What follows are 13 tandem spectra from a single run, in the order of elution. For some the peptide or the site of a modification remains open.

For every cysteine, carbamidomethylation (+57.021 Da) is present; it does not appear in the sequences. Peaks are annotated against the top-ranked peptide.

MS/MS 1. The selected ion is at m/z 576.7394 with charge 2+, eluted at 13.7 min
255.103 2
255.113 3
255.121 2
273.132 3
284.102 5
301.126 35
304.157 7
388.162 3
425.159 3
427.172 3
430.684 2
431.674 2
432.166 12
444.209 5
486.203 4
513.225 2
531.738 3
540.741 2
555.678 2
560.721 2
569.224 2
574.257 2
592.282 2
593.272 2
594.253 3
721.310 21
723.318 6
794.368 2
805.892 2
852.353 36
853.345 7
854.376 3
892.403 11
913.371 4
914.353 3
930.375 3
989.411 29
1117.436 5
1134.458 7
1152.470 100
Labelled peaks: y2 +RE at 304.157; y7 at 721.310; y8 +M at 852.353; y9 +H at 989.411; b2 +YH at 301.126; b3 +M at 432.166; b8++ at 425.159; y9-H2O++ at 486.203; a2 at 273.132; p at 1152.470
Match: YHMGASSDRE (prob. 65%); none of these (prob. 35%)

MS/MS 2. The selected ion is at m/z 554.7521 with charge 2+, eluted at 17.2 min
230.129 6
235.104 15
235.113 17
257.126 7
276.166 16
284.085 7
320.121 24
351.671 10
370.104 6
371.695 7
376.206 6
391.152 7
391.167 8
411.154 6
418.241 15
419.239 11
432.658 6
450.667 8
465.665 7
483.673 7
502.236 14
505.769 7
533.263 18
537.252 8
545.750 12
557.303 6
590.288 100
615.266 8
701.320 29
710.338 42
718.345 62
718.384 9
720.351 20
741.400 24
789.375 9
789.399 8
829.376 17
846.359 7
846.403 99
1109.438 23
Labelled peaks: y2 +TR at 276.166; y4 +AA at 418.241; y5 +D at 533.263; y6 +G at 590.288; y7 +Q at 718.345; y8 +A at 789.375; y9 +G at 846.403; b3 +DFG at 320.121; b4 +A at 391.167; y7-NH3 at 701.320; y9-NH3 at 829.376; a2 at 235.104; p-H2O++ at 545.750; int. GAQ at 257.126
Match: DFGAQGDAATR (prob. 99%)
PTMs: none; Protein's organism: Caulobacter vibrioides

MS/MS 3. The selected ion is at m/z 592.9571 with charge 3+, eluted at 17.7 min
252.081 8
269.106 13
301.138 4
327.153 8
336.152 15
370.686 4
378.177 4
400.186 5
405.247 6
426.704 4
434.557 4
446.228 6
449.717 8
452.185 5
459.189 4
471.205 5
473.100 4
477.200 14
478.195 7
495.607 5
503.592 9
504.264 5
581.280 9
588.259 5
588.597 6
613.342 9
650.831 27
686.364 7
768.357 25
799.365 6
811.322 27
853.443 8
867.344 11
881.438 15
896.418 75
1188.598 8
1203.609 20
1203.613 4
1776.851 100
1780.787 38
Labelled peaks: y4 at 446.228; y7 +TDH at 799.365; y7++ at 400.186; y8 +P at 896.418; y11 +PPI at 1203.613; y12++ +P at 650.831; y14+++ +HA at 503.592; b2 +MH at 269.106; b4 +HA at 477.200; b6++ +PP at 336.152; b7 +P at 768.357; b8 +I at 881.438; b4-H2O at 459.189; b6-H2O++ at 327.153; a8 at 853.443; p at 1776.851; int. PPPI at 405.247
Match: MHHAPPPIPTDHAAER (prob. 99%)
PTMs: none; Protein's organism: Caulobacter vibrioides

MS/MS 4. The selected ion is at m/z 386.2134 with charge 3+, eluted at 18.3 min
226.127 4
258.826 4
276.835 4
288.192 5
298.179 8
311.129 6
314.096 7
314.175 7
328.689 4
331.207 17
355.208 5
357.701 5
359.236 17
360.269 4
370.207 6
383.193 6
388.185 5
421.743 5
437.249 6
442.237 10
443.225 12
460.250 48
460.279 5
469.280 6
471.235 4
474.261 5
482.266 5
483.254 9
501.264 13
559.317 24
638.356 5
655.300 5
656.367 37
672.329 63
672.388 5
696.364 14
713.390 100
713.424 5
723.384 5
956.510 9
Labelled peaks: y3 +GVR at 331.207; y4 +E at 460.250; y5 +V at 559.317; y6 +P at 656.367; y6++ at 328.689; y7 +G at 713.390; y9 +DK at 956.510; b5 at 501.264; y4-H2O at 442.237; y4-NH3 at 443.225; y6-H2O at 638.356; y7-NH3 at 696.364; b5-H2O at 483.254; int. GPVE at 383.193
Match: SIDKGPVEGVR (prob. 99%)
PTMs: none; Protein's organism: Caulobacter vibrioides

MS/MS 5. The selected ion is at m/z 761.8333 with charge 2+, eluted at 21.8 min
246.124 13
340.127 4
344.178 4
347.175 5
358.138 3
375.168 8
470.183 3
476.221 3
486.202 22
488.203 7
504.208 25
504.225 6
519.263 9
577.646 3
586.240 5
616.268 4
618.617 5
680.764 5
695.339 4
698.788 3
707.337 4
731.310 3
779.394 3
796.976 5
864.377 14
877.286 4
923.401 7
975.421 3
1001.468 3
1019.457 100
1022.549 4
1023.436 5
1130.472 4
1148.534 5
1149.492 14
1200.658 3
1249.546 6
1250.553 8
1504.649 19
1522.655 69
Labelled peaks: y5 at 519.263; y11 at 1019.457; y13 +TE at 1249.546; b3 +CLT at 375.168; b4 +E at 504.208; y12-H2O at 1130.472; y13-H2O++ at 616.268; b4-H2O at 486.202; a2 at 246.124; a3 at 347.175; p at 1522.655; int. LTE at 344.178; y13 isotope at 1250.553
Match: CLTEPGSGSDAAAMR (prob. 80%); none of these (prob. 20%)

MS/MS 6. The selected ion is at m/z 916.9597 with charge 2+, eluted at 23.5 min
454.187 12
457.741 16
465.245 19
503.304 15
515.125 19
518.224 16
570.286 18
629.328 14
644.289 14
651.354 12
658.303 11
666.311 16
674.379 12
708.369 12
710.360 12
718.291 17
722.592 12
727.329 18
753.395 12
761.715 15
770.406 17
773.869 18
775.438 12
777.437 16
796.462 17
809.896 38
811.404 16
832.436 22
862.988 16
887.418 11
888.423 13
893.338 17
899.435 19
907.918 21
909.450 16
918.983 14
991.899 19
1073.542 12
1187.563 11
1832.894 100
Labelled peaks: y6 at 674.379; y7 +T at 775.438; y8 +G at 832.436; y16++ at 809.896; b6 at 629.328; b9 +NGS at 887.418; y9-NH3++ at 465.245; y11-NH3 at 1073.542; y12-NH3 at 1187.563
Match: ITSNVNNGSNGTATVDLR (prob. 80%); none of these (prob. 20%)

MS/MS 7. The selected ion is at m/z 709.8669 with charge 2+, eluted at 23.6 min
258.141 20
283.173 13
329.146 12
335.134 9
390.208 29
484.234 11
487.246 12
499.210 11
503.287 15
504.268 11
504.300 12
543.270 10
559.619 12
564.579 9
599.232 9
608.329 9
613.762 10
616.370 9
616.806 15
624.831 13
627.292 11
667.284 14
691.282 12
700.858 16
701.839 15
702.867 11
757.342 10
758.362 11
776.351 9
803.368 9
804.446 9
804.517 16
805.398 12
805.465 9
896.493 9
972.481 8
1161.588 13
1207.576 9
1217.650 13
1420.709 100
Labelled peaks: y3 +NTR at 390.208; y4 +I at 503.287; y5 +L at 616.370; y7 +ST at 804.446; y12++ at 616.806; b3 +SVA at 258.141; p-H2O++ at 700.858
Match: SVAGDGQSTLINTR (prob. 90%)
PTMs: none; Protein's organism: Caulobacter vibrioides

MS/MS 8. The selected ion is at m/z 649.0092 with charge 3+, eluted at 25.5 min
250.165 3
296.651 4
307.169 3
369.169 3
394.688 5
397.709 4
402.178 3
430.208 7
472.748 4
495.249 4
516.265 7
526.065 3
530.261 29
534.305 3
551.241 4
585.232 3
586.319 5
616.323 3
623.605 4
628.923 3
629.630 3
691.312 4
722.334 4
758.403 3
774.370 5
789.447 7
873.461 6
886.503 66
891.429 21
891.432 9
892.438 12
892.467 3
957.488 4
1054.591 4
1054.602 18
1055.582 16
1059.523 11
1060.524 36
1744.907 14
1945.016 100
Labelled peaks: y7 at 789.447; y8 +P at 886.503; y10 +PA at 1054.591; y16 at 1744.907; b8 at 891.432; b10 +PA at 1059.523; b10++ at 530.261; b5-H2O at 534.305; b7-H2O at 758.403; p at 1945.016
Match: TVHITSHDPAPPPVSYVK (prob. 60%); none of these (prob. 40%)

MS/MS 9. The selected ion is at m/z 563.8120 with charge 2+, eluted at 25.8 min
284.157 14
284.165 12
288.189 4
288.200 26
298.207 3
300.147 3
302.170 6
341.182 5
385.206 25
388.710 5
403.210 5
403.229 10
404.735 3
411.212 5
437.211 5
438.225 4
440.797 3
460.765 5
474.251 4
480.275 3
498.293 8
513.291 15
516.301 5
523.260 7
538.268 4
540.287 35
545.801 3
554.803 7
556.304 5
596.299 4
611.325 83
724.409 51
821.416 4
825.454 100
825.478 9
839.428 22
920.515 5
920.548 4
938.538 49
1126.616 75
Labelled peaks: y2 +LR at 288.200; y3 +D at 403.229; y4 +H at 540.287; y5 +A at 611.325; y7 +TL at 825.454; y8 +L at 938.538; y9++ +S at 513.291; b3 +TSL at 302.170; b5 +TL at 516.301; b8 +AHD at 839.428; y4-NH3 at 523.260; y8-H2O++ at 460.765; b3-H2O at 284.157; b4-H2O at 385.206; b5-H2O at 498.293; b8-H2O at 821.416; b8-H2O++ at 411.212; p-H2O++ at 554.803; p at 1126.616; int. LAHD at 437.211
Match: TSLTLAHDLR (prob. 99%)
PTMs: none; Protein's organism: Caulobacter vibrioides

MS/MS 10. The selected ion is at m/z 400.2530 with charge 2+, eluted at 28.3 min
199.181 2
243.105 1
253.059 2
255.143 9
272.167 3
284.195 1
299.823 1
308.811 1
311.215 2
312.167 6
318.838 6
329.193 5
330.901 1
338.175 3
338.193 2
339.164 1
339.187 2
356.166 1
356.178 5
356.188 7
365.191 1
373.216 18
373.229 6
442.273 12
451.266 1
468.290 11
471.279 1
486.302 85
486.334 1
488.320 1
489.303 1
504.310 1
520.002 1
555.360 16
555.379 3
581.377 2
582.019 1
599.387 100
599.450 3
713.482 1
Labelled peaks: y2 +PR at 272.167; y3 +T at 373.216; y4 +I at 486.302; y5 +I at 599.387; y2-NH3 at 255.143; y3-NH3 at 356.188; y4-H2O at 468.290; y5-H2O at 581.377
Match: SLIITPR (prob. 98%)
PTMs: none; Protein's organism: Caulobacter vibrioides

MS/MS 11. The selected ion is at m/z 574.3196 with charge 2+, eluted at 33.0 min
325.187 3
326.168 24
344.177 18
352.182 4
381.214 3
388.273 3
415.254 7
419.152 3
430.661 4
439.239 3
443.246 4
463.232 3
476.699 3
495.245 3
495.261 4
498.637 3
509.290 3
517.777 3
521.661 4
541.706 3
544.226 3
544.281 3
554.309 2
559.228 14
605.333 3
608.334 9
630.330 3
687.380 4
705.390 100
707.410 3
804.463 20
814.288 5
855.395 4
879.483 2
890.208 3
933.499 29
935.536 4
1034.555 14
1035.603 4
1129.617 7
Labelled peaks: y3 +SFK at 381.214; y5 +GG at 495.261; y6 +L at 608.334; y7 +P at 705.390; y8 +V at 804.463; y9 +E at 933.499; y10 +T at 1034.555; y10++ at 517.777; b3 +ITE at 344.177; b4 +V at 443.246; y7-H2O at 687.380; b3-H2O at 326.168; a4 at 415.254; int. PLGG at 325.187
Match: ITEVPLGGSFK (prob. 99%)
PTMs: none; Protein's organism: Caulobacter vibrioides

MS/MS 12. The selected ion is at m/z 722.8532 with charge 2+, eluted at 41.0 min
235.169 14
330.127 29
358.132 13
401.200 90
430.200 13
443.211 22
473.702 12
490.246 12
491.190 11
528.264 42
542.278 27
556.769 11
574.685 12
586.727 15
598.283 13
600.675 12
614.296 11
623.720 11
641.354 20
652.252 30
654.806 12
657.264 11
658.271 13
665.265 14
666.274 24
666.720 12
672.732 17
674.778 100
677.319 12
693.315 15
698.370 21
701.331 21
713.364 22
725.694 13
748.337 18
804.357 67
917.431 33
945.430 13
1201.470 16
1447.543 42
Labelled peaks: y4 at 401.200; y8 at 804.357; y9 +L at 917.431; b3 +VDD at 330.127; b5 +VV at 528.264; b6 +L at 641.354; b7 +G at 698.370
Match: VDDVVLGCVSPVGE (prob. 85%); none of these (prob. 15%)
PTMs: only the fixed ones; Protein's organism: Caulobacter vibrioides

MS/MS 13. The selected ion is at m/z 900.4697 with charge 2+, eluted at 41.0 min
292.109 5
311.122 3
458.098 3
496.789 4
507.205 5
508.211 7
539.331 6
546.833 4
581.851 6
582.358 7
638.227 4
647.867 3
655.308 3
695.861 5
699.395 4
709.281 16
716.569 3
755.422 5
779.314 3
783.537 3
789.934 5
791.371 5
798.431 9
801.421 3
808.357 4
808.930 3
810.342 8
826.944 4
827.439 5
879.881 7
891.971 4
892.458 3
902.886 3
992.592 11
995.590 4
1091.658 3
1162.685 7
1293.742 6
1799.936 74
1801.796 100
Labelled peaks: y3 +SGE at 292.109; y5 +SQ at 507.205; y7 +AM at 709.281; y8 +V at 808.357; y16++ at 801.421; b5 at 539.331; b10 at 992.592; b11 +V at 1091.658; b12 +A at 1162.685; b12++ at 581.851; b13 +M at 1293.742; b16++ +SQS at 798.431; b17++ +G at 826.944; p at 1799.936; b17++ isotope at 827.439
Match: TPALRPGSLVVAMSQSGE (prob. 99%)
PTMs: none; Protein's organism: Caulobacter vibrioides

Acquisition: Sample from Caulobacter vibrioides NA1000. Recorded for this sample: strain: NA1000; medium: PYE. The proteins were cleaved with trypsin. MS used: timsTOF Pro.